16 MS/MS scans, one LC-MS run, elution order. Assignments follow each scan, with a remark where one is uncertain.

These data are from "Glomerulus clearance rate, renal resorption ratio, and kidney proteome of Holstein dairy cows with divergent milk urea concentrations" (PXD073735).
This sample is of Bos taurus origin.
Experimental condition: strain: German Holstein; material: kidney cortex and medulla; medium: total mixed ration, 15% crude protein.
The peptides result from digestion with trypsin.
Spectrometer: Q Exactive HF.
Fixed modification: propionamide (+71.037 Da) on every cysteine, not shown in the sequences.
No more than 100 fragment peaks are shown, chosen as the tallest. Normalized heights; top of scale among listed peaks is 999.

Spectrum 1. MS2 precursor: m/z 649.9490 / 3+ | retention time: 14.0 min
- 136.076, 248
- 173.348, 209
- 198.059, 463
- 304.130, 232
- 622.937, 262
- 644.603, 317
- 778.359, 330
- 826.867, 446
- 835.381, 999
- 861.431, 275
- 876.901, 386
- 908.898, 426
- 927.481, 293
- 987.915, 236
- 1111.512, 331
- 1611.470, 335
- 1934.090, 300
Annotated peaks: 136.076 -> immonium Y | 778.359 -> y13++ | 826.867 -> y14-NH3++ | 835.381 -> y14++ | 861.431 -> y7 | 876.901 -> y15-CH4SO++ | 908.898 -> y15++
Candidate: MM[Oxidation]NGSHYSYSENRVEK
ID confidence: 0.80
Other possibilities: M[Oxidation]MNGSHYSYSENRVEK [0.10]
Same sequence; the site is what is uncertain.
Protein: Parkinson disease protein 7 homolog (PARK7, Q5E946)
Residues: 133-148
Species: Bos taurus

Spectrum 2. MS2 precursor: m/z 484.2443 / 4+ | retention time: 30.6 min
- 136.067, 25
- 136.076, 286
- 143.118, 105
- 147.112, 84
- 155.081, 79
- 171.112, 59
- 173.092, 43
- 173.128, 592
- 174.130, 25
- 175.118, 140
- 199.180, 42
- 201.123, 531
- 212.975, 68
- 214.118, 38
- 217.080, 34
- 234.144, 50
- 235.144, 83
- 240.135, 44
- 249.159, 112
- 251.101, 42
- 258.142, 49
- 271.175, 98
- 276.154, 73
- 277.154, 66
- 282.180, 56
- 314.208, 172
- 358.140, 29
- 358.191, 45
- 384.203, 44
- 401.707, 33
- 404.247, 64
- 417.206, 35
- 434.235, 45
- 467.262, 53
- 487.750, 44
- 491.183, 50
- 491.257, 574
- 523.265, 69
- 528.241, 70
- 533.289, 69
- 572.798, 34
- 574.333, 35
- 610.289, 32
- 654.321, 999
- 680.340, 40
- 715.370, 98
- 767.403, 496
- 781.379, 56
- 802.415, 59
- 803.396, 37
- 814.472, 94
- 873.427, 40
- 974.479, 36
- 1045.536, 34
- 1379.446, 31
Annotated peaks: 136.076 -> immonium Y | 143.118 -> a2 | 147.112 -> y1 | 171.112 -> b2 | 258.142 -> a3 | 276.154 -> y2 | 358.191 -> y6++ | 401.707 -> y7++ | 487.750 -> y9++ | 523.265 -> y10++ | 528.241 -> b5 | 572.798 -> y11++ | 610.289 -> b6-NH3 | 654.321 -> y12++ | 715.370 -> y6 | 802.415 -> y7 | 873.427 -> y8 | 974.479 -> y9 | 1045.536 -> y10
Candidate: AVDNQVYVATASPARDEK
ID confidence: 0.99
Matched intensity: 35%
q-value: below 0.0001
Protein: Omega-amidase NIT2 (NIT2, Q2T9R6)
Residues: 196-213
Species: Bos taurus

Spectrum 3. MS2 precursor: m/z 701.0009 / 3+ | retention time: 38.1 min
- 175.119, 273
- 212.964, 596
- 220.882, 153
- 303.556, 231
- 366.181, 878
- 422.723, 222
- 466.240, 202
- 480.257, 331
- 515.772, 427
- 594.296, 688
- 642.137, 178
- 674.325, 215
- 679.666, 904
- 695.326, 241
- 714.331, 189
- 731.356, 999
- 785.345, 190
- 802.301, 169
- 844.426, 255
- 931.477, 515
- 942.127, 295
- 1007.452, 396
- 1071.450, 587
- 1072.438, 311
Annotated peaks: 175.119 -> y1 | 366.181 -> y6++ | 422.723 -> y7++ | 466.240 -> y8++ | 480.257 -> y4 | 515.772 -> y9++ | 594.296 -> y5 | 679.666 -> p-CH4SO+++ | 695.326 -> p-NH3+++ | 714.331 -> b6 | 731.356 -> y6 | 931.477 -> y8 | 1007.452 -> b11-CH4SO | 1071.450 -> b11
Candidate: [Acetyl]-M[Oxidation]ERPAAAGGGDVSLHNFSAR
ID confidence: 0.90
Matched intensity: 73%
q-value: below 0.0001
Protein: Proteasome assembly chaperone 4 (PSMG4, F1MDD0)
Residues: 1-20
Species: Bos taurus

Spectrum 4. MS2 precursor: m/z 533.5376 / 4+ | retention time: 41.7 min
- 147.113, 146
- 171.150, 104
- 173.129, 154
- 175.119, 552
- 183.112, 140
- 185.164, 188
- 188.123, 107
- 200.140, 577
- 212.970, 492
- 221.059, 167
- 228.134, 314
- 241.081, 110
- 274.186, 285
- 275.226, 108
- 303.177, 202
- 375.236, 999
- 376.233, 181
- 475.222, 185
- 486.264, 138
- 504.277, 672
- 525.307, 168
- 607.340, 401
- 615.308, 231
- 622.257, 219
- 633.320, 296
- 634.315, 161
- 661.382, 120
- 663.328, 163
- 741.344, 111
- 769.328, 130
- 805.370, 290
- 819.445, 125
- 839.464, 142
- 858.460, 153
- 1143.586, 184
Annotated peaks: 175.119 -> y1 | 188.123 -> y3++ | 200.140 -> a2 | 228.134 -> b2 | 274.186 -> y2 | 375.236 -> y3 | 486.264 -> y4-H2O | 504.277 -> y4 | 607.340 -> b10++ | 615.308 -> y5-H2O | 633.320 -> y5 | 805.370 -> y7
Candidate: NLKPIKPM[Oxidation]QFLGDEETVR
ID confidence: 0.90
Matched intensity: 56%
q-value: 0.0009
Protein: Phosphoglycerate mutase 1 (PGAM1, Q3SZ62)
Residues: 223-240
Species: Bos taurus

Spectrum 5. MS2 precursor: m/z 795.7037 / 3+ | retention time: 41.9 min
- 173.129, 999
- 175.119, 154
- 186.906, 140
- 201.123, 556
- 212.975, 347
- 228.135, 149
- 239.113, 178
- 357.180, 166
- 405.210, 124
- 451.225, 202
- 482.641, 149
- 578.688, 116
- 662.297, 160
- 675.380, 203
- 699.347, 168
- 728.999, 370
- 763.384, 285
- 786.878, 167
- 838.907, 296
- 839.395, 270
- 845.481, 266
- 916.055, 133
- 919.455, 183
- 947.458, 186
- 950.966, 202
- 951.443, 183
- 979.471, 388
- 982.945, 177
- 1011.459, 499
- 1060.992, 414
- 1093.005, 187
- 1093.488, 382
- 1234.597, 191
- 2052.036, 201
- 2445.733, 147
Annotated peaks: 173.129 -> a2 | 175.119 -> y1 | 201.123 -> b2 | 675.380 -> y6 | 728.999 -> y20+++ | 786.878 -> y14-NH3++ | 838.907 -> y15++ | 845.481 -> y8 | 982.945 -> y18++ | 1011.459 -> y19++ | 1060.992 -> y20-CH4SO++ | 1093.005 -> y20++
Candidate: TVYGGGCSEM[Oxidation]LM[Oxidation]AHAVTQLASR
ID confidence: 0.90
Matched intensity: 48%
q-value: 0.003
Protein: T-complex protein 1 subunit beta (CCT2, Q3ZBH0)
Residues: 406-427
Species: Bos taurus

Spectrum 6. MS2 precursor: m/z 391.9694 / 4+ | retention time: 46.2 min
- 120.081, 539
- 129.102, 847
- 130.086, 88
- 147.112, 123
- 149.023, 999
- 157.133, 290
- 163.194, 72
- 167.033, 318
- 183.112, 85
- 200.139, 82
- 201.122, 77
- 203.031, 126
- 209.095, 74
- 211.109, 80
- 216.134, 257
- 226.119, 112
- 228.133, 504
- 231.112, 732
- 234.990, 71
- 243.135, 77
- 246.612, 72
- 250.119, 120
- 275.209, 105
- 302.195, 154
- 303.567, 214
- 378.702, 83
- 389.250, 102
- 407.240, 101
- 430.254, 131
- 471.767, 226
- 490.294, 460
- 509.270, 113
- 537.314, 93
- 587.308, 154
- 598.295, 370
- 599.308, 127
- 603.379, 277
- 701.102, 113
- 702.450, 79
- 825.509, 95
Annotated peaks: 120.081 -> immonium F | 129.102 -> y1-H2O | 130.086 -> y1-NH3 | 147.112 -> y1 | 275.209 -> y2 | 302.195 -> y5++ | 389.250 -> y3 | 407.240 -> y7-H2O++ | 430.254 -> y11+++ | 471.767 -> y8-H2O++ | 490.294 -> y4 | 537.314 -> y9++ | 587.308 -> b5-H2O | 603.379 -> y5 | 702.450 -> y6
Candidate: EFSKLEEVLTNKK
ID confidence: 0.99
Matched intensity: 40%
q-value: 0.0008
Protein: Glutathione-dependent dehydroascorbate reductase (LOC785216, E1BJ08)
Residues: 252-264
Species: Bos taurus

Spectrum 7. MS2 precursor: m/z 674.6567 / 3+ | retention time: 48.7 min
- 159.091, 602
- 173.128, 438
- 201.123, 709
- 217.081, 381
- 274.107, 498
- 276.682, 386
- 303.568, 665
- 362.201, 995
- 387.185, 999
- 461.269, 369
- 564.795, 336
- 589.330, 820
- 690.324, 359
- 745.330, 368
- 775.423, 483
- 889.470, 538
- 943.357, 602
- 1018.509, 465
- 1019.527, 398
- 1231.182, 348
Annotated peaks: 173.128 -> a2 | 201.123 -> b2 | 362.201 -> y3 | 387.185 -> b4 | 461.269 -> y4 | 589.330 -> y5 | 775.423 -> y7 | 889.470 -> y8 | 1018.509 -> y9
Candidate: ISDAIMNMQENSVQVSQK
ID confidence: 0.90
Matched intensity: 54%
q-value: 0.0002
Protein: Glypican 4 (GPC4, F1MCX1)
Residues: 319-336
Species: Bos taurus

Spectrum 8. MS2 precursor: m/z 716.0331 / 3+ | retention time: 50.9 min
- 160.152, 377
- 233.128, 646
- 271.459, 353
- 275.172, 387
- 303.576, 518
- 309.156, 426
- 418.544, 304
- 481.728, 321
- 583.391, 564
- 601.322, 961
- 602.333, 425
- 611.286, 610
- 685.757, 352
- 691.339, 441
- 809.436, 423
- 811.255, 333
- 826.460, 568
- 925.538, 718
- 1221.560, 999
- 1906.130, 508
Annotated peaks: 275.172 -> y2 | 583.391 -> b5 | 601.322 -> y5 | 611.286 -> y10++ | 809.436 -> b7-NH3 | 826.460 -> b7 | 925.538 -> b8 | 1221.560 -> y10
Candidate: KDLLIENVPYCDAPTQKQ
ID confidence: 0.90
Matched intensity: 51%
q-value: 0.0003
Protein: Complex III assembly factor LYRM7 (LYRM7, Q2M2S9)
Residues: 87-104
Species: Bos taurus

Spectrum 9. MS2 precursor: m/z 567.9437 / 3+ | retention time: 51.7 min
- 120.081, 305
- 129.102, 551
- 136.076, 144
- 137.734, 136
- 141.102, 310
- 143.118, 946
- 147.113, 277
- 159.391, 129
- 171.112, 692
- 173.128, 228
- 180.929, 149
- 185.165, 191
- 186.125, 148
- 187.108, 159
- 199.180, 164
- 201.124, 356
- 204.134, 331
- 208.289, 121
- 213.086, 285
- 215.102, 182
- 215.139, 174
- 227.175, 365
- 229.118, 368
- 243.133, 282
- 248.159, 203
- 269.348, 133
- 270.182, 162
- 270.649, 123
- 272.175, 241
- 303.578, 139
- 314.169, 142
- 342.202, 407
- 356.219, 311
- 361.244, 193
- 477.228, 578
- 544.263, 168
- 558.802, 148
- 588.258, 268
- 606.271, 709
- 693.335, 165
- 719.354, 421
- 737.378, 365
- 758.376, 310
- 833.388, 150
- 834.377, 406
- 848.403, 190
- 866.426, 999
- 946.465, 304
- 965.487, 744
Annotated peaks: 129.102 -> y1-H2O | 147.113 -> y1 | 187.108 -> a2 | 204.134 -> y2 | 215.102 -> b2 | 314.169 -> b3 | 477.228 -> y5 | 544.263 -> b5 | 588.258 -> y6-H2O | 606.271 -> y6 | 719.354 -> y7 | 833.388 -> y8
Candidate: VDVETPDINIEGSEGK
ID confidence: 0.99
Matched intensity: 26%
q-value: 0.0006
Protein: AHNAK nucleoprotein (AHNAK, A0A3Q1NE82)
Residues: 3582-3597
Species: Bos taurus
Probably co-isolated: GLVENDFLTK/2 at m/z 568.30, with 171.112 -> b2 | 248.159 -> y2 | 270.182 -> b3 | 361.244 -> y3 | 737.378 -> y6 | 866.426 -> y7 | 965.487 -> y8

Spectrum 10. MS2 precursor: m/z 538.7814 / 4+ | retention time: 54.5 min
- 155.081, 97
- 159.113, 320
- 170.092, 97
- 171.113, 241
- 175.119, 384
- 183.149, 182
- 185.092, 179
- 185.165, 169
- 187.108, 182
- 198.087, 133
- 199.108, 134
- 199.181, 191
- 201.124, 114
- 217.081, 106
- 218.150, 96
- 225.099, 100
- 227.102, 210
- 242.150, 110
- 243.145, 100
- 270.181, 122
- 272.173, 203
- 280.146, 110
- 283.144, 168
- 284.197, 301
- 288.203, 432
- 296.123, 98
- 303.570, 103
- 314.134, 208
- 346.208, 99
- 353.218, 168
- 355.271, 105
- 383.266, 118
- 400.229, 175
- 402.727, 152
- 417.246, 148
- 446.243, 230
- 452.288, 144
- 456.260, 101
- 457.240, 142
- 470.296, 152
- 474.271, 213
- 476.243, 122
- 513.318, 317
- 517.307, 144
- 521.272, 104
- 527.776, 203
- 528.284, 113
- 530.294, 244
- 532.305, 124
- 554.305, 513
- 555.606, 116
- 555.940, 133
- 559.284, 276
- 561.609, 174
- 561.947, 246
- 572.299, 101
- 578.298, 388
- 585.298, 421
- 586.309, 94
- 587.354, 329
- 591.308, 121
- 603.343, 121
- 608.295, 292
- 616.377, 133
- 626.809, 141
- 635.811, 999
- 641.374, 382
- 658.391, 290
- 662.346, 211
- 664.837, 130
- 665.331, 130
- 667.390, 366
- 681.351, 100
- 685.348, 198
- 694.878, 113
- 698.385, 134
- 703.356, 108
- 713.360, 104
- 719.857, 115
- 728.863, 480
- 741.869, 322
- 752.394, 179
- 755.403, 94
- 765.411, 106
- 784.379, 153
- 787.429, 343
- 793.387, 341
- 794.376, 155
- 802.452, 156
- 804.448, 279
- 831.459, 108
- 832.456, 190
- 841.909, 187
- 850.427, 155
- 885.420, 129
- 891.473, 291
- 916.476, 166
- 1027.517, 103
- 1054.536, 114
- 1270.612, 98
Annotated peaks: 159.113 -> internal-VS-CO | 171.113 -> b2 | 175.119 -> y1 | 185.092 -> internal-SP | 187.108 -> internal-VS | 199.108 -> internal-PE-CO | 217.081 -> internal-ES | 225.099 -> internal-SH | 227.102 -> internal-PE | 270.181 -> internal-GLV | 284.197 -> b3 | 288.203 -> y2 | 296.123 -> internal-SPE-H2O | 314.134 -> internal-SPE | 355.271 -> a4 | 383.266 -> b4 | 402.727 -> y6++ | 417.246 -> y3 | 446.243 -> y7++ | 452.288 -> b5-H2O | 470.296 -> b5 | 527.776 -> y8++ | 554.305 -> y4 | 561.609 -> y14+++ | 561.947 -> y14+++ M+1 | 578.298 -> y9++ | 626.809 -> y10-H2O++ | 635.811 -> y10++ | 667.390 -> y5 | 685.348 -> y11++ | 719.857 -> y12-H2O++ | 728.863 -> y12++ | 765.411 -> b8-H2O | 784.379 -> y13-H2O++ | 793.387 -> y13++ | 804.448 -> y6 | 841.909 -> y14++ | 885.420 -> y15++ | 891.473 -> y7 | 1054.536 -> y8 | 1270.612 -> y10
Candidate: LGLVSPESVDTYSHLHELR
ID confidence: 0.99
Matched intensity: 50%
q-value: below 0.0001
Protein: Retinoic acid induced 14 (RAI14, F1N0H4)
Residues: 553-571
Species: Bos taurus
Probably co-isolated: NKLNDLEEALQQAK/3 at m/z 538.62, with 218.150 -> y2 | 243.145 -> b2 | 346.208 -> y3 | 474.271 -> y4 | 585.298 -> b5 | 587.354 -> y5 | 658.391 -> y6 | 698.385 -> b6 | 787.429 -> y7 | 916.476 -> y8

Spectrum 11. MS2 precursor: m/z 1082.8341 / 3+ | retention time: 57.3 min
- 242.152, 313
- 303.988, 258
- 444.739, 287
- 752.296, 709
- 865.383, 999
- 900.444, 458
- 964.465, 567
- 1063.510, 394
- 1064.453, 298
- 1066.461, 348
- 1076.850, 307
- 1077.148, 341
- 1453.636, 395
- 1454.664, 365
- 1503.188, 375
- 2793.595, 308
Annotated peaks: 242.152 -> b2 | 752.296 -> y6 | 865.383 -> y7 | 964.465 -> y8 | 1063.510 -> y9 | 1076.850 -> p-H2O+++ | 1077.148 -> p-NH3+++ | 1453.636 -> y13 | 1503.188 -> y25++
Candidate: QLYEEEIREM[Oxidation]QSQISDTSVVLSM[Oxidation]DNNR
ID confidence: 0.60

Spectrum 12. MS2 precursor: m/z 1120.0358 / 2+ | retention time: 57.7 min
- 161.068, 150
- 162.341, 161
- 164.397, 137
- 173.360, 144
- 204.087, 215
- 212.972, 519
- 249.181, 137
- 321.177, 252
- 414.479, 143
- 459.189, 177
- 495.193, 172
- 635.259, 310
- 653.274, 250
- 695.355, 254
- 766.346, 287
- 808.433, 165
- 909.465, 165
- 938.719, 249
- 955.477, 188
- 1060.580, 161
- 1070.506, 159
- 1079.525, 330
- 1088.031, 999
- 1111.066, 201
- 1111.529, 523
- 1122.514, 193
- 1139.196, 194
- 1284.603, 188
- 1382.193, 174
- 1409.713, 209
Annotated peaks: 321.177 -> y3 | 495.193 -> b4 | 635.259 -> b6-H2O | 653.274 -> b6 | 695.355 -> y7 | 766.346 -> b7 | 808.433 -> y8 | 955.477 -> y9 | 1088.031 -> p-CH4SO++ | 1111.529 -> p-NH3++ | 1284.603 -> b11
Candidate: NQDHSALQNLYM[Oxidation]LSSTVSSK
ID confidence: 0.90
Matched intensity: 48%
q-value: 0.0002
Protein: PGM2 protein (PGM2, A6QQ11)
Residues: 378-397
Species: Bos taurus

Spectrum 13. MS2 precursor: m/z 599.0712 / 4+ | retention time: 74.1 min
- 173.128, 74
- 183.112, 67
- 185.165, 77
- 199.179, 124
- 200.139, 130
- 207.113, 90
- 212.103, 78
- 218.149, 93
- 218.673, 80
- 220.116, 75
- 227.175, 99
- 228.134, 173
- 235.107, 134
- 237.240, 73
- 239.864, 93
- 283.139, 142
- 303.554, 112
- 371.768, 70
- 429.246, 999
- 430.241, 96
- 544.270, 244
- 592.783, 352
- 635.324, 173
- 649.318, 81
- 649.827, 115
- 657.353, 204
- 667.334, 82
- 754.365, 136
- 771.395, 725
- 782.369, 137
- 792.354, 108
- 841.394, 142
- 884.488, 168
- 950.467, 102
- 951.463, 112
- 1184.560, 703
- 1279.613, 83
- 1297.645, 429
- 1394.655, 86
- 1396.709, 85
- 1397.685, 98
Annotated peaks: 199.179 -> internal-LI-CO | 200.139 -> y2-H2O | 207.113 -> a2 | 212.103 -> internal-PN | 218.149 -> y2 | 227.175 -> internal-LI | 228.134 -> internal-IN | 235.107 -> b2 | 283.139 -> internal-PNA | 429.246 -> y4 | 544.270 -> y5 | 592.783 -> b11++ | 649.318 -> b12++ | 657.353 -> y6 | 754.365 -> y7-NH3 | 771.395 -> y7 | 884.488 -> y8 | 1184.560 -> b11 | 1279.613 -> b12-H2O | 1297.645 -> b12 | 1396.709 -> b13
Candidate: YALTHPDTVEGLVLINIDPNAK
ID confidence: 0.90
Matched intensity: 73%
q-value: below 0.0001
Protein: Protein NDRG2 (NDRG2, Q3ZBA8)
Residues: 141-162
Species: Bos taurus

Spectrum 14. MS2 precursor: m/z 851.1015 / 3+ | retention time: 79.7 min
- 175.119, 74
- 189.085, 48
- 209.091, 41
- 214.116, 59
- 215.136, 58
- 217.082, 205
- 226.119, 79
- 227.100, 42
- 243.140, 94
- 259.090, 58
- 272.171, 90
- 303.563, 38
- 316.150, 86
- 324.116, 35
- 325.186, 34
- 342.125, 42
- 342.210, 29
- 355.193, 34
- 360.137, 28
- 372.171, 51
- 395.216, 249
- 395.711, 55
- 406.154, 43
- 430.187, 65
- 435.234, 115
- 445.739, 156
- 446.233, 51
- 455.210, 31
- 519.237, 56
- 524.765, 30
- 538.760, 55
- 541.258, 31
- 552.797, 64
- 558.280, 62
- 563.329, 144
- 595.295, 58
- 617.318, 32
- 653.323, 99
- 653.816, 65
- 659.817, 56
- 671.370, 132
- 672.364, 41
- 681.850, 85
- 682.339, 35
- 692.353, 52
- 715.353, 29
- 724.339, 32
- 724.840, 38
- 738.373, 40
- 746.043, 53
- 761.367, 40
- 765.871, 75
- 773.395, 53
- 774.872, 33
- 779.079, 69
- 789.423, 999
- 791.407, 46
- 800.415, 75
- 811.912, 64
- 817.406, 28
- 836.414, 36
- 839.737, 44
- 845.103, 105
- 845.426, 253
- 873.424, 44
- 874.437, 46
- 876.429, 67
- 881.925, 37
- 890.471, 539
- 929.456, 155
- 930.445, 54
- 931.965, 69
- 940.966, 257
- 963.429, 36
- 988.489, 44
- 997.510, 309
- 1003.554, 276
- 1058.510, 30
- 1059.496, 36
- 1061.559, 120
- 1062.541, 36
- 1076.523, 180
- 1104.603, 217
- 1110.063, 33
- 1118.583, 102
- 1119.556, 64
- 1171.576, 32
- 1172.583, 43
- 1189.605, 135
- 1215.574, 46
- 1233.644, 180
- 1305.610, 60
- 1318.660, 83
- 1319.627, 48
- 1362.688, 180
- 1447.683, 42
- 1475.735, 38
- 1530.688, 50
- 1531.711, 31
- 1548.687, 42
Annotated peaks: 175.119 -> y1 | 189.085 -> a2 | 209.091 -> internal-PE-H2O | 214.116 -> internal-VN | 215.136 -> internal-TL | 217.082 -> b2 | 227.100 -> internal-PE | 259.090 -> internal-EE | 272.171 -> y2 | 316.150 -> b3 | 342.210 -> internal-VNK | 360.137 -> internal-EET | 395.216 -> y6++ | 430.187 -> b4 | 435.234 -> y3 | 445.739 -> y7++ | 538.760 -> b9++ | 541.258 -> b5-NH3 | 563.329 -> y4 | 617.318 -> y10++ | 671.370 -> b6 | 681.850 -> y11++ | 765.871 -> b13-H2O++ | 774.872 -> b13++ | 779.079 -> y19+++ | 789.423 -> y6 | 800.415 -> b7 | 845.103 -> p-H2O+++ | 845.426 -> p-NH3+++ | 873.424 -> b15-NH3++ | 890.471 -> y7 | 929.456 -> b8 | 931.965 -> y15-H2O++ | 940.966 -> y15++ | 997.510 -> y16++ | 1003.554 -> y8 | 1058.510 -> b9-H2O | 1059.496 -> b9-NH3 | 1061.559 -> y17++ | 1076.523 -> b9 | 1104.603 -> y9 | 1110.063 -> y18-NH3++ | 1118.583 -> y18++ | 1172.583 -> b10-NH3 | 1189.605 -> b10 | 1233.644 -> y10 | 1318.660 -> b11 | 1362.688 -> y11 | 1447.683 -> b12 | 1531.711 -> b13-NH3
Candidate: TDVNKIEEFLEETLTPEKYPR
ID confidence: 0.99
Matched intensity: 73%
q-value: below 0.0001
Protein: Chloride intracellular channel protein 5 (CLIC5, P35526)
Residues: 268-288
Species: Bos taurus

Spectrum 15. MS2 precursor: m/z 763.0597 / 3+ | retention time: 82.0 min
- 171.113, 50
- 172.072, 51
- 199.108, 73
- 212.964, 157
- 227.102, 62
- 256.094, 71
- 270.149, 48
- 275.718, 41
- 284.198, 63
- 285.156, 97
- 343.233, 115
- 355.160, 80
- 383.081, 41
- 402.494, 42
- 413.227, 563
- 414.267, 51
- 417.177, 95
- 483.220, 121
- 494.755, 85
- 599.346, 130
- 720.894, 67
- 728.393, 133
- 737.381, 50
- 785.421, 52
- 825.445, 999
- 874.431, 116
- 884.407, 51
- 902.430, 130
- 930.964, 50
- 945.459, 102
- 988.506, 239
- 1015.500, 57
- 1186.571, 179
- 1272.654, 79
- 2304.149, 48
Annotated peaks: 171.113 -> internal-GL | 172.072 -> internal-NG | 199.108 -> internal-PE-CO | 227.102 -> internal-PE | 256.094 -> b3-H2O | 285.156 -> internal-ING | 343.233 -> y3 | 355.160 -> b4-H2O | 413.227 -> y8++ | 414.267 -> y4 | 417.177 -> internal-LCE | 483.220 -> internal-PEGQA | 494.755 -> y9++ | 599.346 -> y6 | 728.393 -> y7 | 825.445 -> y8 | 874.431 -> a8 | 884.407 -> b8-H2O | 902.430 -> b8 | 988.506 -> y9 | 1015.500 -> b9 | 1186.571 -> b11 | 1272.654 -> y12
Candidate: DGTVLCELINGLYPEGQAPVK
ID confidence: 0.90
Matched intensity: 83%
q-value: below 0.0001

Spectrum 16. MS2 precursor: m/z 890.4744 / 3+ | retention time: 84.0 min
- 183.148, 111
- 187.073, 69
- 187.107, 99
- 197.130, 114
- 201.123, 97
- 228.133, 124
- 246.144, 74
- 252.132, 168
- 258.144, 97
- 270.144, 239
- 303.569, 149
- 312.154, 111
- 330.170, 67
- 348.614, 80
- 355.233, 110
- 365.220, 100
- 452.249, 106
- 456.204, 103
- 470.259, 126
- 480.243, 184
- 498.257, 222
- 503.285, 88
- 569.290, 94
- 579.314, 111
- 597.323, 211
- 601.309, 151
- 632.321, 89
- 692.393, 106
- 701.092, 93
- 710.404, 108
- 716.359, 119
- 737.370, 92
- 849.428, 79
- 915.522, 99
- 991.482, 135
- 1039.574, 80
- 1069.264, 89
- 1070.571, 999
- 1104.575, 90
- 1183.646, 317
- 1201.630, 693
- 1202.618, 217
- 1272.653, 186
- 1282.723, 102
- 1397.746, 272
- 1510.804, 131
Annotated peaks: 187.073 -> b2 | 228.133 -> internal-GGL | 452.249 -> b5-H2O | 456.204 -> internal-PASAE | 470.259 -> b5 | 569.290 -> internal-PASAEL | 601.309 -> y10++ | 991.482 -> y8 | 1104.575 -> y9 | 1201.630 -> y10 | 1272.653 -> y11 | 1397.746 -> b14
Candidate: EGGLLLPASAELFVAPISDQMLELR
ID confidence: 0.90
Matched intensity: 29%
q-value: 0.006
Protein: Protein arginine N-methyltransferase 6 (PRMT6, Q5E9L5)
Residues: 180-204
Species: Bos taurus